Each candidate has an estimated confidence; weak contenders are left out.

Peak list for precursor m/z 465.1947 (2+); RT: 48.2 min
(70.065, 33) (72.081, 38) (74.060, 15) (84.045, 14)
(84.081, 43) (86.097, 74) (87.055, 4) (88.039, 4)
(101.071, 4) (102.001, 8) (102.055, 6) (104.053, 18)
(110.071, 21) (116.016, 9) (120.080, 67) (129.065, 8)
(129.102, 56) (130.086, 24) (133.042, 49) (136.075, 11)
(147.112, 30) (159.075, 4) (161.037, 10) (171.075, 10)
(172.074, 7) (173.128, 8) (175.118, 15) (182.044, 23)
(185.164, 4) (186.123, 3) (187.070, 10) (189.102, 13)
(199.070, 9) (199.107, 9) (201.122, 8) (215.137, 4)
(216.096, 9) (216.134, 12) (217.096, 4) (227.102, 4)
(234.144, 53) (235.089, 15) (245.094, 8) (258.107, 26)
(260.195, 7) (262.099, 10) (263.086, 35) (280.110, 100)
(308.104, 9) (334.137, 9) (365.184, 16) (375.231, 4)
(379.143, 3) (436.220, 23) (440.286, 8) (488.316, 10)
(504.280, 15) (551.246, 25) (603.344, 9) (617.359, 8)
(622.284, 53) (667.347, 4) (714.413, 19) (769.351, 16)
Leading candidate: C(+57.02)FADAMSK (firm)
Mods: carbamidomethylation on C1; Theoretical neutral mass: 928.3783 Da; Error: -3.7 ppm; Explained intensity: 55%; Backbone bonds with an ion: 7 of 7; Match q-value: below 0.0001; Protein's organism: Mytilus edulis
Peaks accounted for: a2 280.11 | F immonium 120.08 | y1-H2O 129.10 | y2 234.14 | y6 622.28 | a1 133.04 | K-NH3 immonium 84.08 | y1 147.11 | int. ADA 258.11 | y5 551.25 | y1-NH3 130.09 | y4 436.22 | M immonium 104.05 | y3 365.18 | y7 769.35 | y2-H2O 216.13 | int. AD 187.07 | int. FAD 334.14 | b2 308.10 | int. AD-CO 159.08 | D immonium 88.04 | b3 379.14

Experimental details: The sample analysed here came from Mytilus edulis. Sample details: material: digestive gland mitochondria; extract: phosphoprotein enrichment; treatment: hypoxia-reoxygenation (10 min anoxia, 15 min reoxygenation). Proteins were digested with trypsin. Instrument: Q Exactive.